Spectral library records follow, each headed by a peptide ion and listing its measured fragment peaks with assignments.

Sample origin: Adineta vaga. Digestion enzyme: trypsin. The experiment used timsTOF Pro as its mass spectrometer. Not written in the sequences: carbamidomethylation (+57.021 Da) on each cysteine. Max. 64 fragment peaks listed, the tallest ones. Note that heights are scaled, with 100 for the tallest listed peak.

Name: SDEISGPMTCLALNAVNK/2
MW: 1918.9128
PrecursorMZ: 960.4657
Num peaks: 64
247.1295 10
261.1566 17 y2
311.1343 10
332.1099 100 b3
417.2019 29 a4
419.1441 11
431.2608 35 y4
445.1925 58 b4
446.2021 33
459.1540 13
487.2042 10
502.2985 11
514.2155 24 b5-H2O
532.2214 64 b5
533.2334 16
543.2408 10
545.3054 44 y5
559.2904 11
571.2379 41 b6-H2O
588.3215 12
589.2469 44 b6
589.3287 26
603.2683 12 int PMTCL
657.3069 11
658.3873 61 y6
666.3464 34 y12(2+)
666.8439 36 y12(2+) M+1
686.2886 10 b7
695.3627 35
723.3154 12
729.3631 13 y14-H2O(2+)
729.4281 45 y7
738.3704 46 y14(2+)
753.8665 12
761.3494 19
776.4129 11
783.8138 10
795.4126 24
809.8732 13
817.3507 15 b8
842.5109 40 y8
859.4313 12 y16(2+)
864.3544 11
918.3906 34 b9
944.4465 19
951.4365 11
951.9133 16
951.9750 10
952.9345 21
962.4188 16
962.9752 27
1002.5464 33 y9
1103.5951 26 y10
1104.5811 13
1234.6327 16 y11
1262.5389 10 b12
1331.6814 26 y12
1333.6951 17
1375.6208 10 b13
1388.7142 15 y13
1389.7034 17
1475.7429 20 y14
1476.7189 11
1477.7284 15
Probability correct: 0.99

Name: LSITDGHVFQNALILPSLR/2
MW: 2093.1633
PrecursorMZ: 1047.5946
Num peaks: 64
291.1679 13
372.1960 15
373.2052 20
383.1411 15
405.1652 14
405.1812 13
458.2457 26
472.2917 100 y4
513.2532 23
516.2272 13
518.2881 16
534.2570 20
585.3461 26
585.3693 55 y5
588.2966 15
599.3237 27
600.3057 20
644.3422 60
647.3433 36
688.4197 21
696.3624 22
696.3812 15
698.4573 19 y6
699.4548 23
724.3622 55 b7
724.3785 15
754.4374 14 y13(2+)
759.4235 16
782.9537 27 y14(2+)
798.3873 19
799.4702 18
811.5432 24 y7
818.3864 17
823.4396 32 b8
824.4249 27
876.4225 14
890.9856 18 y16(2+)
924.4194 15
925.4396 36
940.5031 15
940.9551 26
948.4773 15
970.5012 23 b9
976.9371 15
996.6229 39 y9
1037.9972 32
1038.5938 26 prec-H2O(2+)
1040.0773 25
1042.0999 17
1049.4644 16
1049.5450 54
1049.6157 21
1049.9504 82
1049.9836 14
1050.4928 24
1050.5220 38
1050.5659 31
1170.0674 14
1202.5493 17
1212.6099 13 b11
1244.3363 14
1448.7228 17
1449.7372 21
1471.7563 14
Probability correct: 0.99

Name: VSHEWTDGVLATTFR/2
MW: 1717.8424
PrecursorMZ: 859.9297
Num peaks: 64
233.1658 6
261.1604 17
324.1644 7 b3
374.2451 8
423.2381 6 y3
453.2122 27 b4
473.7412 6
503.2883 11
507.2570 8 y4-NH3
517.2554 6
549.2935 6
586.3204 7
591.8051 6
595.3196 20 y5
609.7927 8
611.2948 12 a5
631.3465 14
636.3305 6
639.2864 23 b5
649.2982 10
670.2739 11
681.3522 23
690.3711 8
708.4053 22 y6
728.3122 9
731.3531 6
737.3702 6
740.3330 17 b6
743.4325 9
743.9260 10
755.4074 7
758.3774 10 y13-NH3(2+)
761.4435 6
762.3829 6
766.8752 43 y13(2+)
775.4009 8
776.3894 7
806.3962 13
810.3989 8 y14(2+)
810.8964 14 y14(2+) M+1
837.9188 6
850.9278 19 prec-H2O(2+)
851.9306 25
855.3596 13 b7
856.3744 6
857.3533 9
861.7700 10
861.9052 65
861.9946 6
862.0970 9
862.4453 7
862.8768 7
862.9410 100
864.4971 21 y8
946.4691 40
979.5168 15 y9
1033.5031 7
1035.5039 6
1044.5205 9
1080.5597 16 y10
1090.5240 26
1218.5840 6
1266.6542 20 y11
1347.6204 7
Probability correct: 0.99

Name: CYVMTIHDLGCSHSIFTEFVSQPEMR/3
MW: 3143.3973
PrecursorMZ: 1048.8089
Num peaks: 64
279.0795 11
296.1071 25 a2
306.1589 12 y2
324.1007 37 b2
423.1696 40 b3
478.2174 8
532.2555 100 y4
534.2538 15
554.2101 27 b4
618.3485 8
637.2482 17 b5-H2O
655.2660 9 b5
660.3137 13 y5
722.3426 8
747.3466 97 y6
768.3412 12 b6
779.8312 9
787.8381 37 b13(2+)
788.3267 14
822.3409 19 b14-H2O(2+)
831.3467 37 b14(2+)
860.4315 40
865.0759 9
867.3860 9
872.3817 20
880.8874 24
908.7606 10
941.4335 8
954.4164 42
995.8268 10
1004.9423 9
1005.4352 24
1006.4574 14 y17(2+)
1007.4952 26
1021.4293 16
1037.4661 15
1042.8020 39 prec-H2O(3+)
1051.3519 10
1051.7511 8
1052.9810 12
1063.5068 10
1069.4551 14
1070.4620 29
1120.5132 19 y19(2+)
1121.4963 12
1122.0162 9
1130.5405 14
1136.5366 14
1138.5520 11
1142.9932 27
1143.4745 11
1189.0304 39 y20(2+)
1189.5421 78 y20(2+) M+1
1199.5312 23 b20(2+)
1238.5819 12
1243.5607 13
1245.5741 14 y21(2+)
1259.2449 34
1296.1034 23 y22(2+)
1298.0870 9 b22-H2O(2+)
1299.0869 9
1307.0869 13 b22(2+)
1361.6183 21 y23(2+)
1384.6545 17
Probability correct: 0.99

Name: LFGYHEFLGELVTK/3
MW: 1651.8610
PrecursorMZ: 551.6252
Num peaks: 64
243.1366 10
261.1617 13 b2
300.1590 16 int LGE
347.2300 7 y3
348.2332 7
358.1531 14 int GYH
398.1459 10
424.1625 7
425.2385 7
433.7037 11
451.2249 8
460.1888 10
460.3113 8 y4
464.8783 9
481.7434 10
487.1943 21 int GYHE
487.2065 11
496.2752 8
545.6315 13 prec-H2O(3+)
546.2989 15
548.2703 8
577.8130 9 y10-H2O(2+)
586.8191 18 y10(2+)
587.3199 42
588.2856 9 b10-H2O(2+)
588.3318 11
588.8092 8
589.8185 8
607.2701 6
609.8187 8
618.3130 7 b5
634.2621 16
635.2778 6
636.2742 8
646.3713 12 y6
646.3857 7
647.3792 29
649.3749 7
659.3899 9
660.3846 7
679.8483 11
696.8633 76 y12(2+)
697.8497 8
702.3217 8
702.8348 9
736.3055 8
743.7871 7
748.3516 9
759.4672 7 y7
760.4618 17
761.8920 12 y13-NH3(2+)
770.4012 100 y13(2+)
781.3188 7
795.3231 10
877.4053 9
894.4024 11 b7
907.5228 7
907.5466 9
951.4218 8
1035.5681 7 y9
1037.5680 10
1047.5013 9
1082.4880 14
1113.4983 7
Probability correct: 0.99